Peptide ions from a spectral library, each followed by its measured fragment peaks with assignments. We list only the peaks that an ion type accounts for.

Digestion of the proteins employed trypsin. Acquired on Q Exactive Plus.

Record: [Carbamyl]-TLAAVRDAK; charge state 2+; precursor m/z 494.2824
<pre>
(129.102,67%) <y1-H2O>
(130.086,38%) <y1-NH3>
(145.061,18%) <b1>
(147.113,63%) <y1>
(218.150,41%) <y2>
(240.134,57%) <b2-H2O>
(258.145,18%) <b2>
(329.182,15%) <b3>
(365.714,9%) <y7²⁺>
(422.255,9%) <y8²⁺>
(588.347,26%) <y5>
(659.384,57%) <y6>
(730.420,100%) <y7>
(770.416,38%) <b7>
(843.505,23%) <y8>
</pre>
Certainty: 0.85